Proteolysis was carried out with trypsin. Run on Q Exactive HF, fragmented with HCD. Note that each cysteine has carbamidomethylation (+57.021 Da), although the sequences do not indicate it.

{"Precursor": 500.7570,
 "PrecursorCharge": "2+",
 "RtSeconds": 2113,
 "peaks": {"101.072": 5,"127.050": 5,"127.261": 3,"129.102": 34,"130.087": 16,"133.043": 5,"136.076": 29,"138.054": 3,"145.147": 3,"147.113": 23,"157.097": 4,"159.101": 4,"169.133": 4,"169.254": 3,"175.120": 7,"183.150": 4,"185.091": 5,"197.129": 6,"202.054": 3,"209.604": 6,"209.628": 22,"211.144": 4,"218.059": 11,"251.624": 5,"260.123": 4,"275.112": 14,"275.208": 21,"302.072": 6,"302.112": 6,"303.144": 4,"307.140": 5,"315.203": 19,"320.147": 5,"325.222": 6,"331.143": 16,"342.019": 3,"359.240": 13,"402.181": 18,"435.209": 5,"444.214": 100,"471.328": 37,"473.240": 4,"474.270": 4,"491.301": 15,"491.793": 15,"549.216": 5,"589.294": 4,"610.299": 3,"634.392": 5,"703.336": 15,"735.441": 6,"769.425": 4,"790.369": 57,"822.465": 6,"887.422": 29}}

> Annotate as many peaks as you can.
{"175.120": "y1", "359.240": "y3", "474.270": "y4", "589.294": "y5", "703.336": "y6", "790.369": "y7", "887.422": "y8", "444.214": "y8(2+)", "211.144": "b2", "435.209": "y8-H2O(2+)", "183.150": "a2"}

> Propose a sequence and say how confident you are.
{"IPSNDDAIR": "99%"}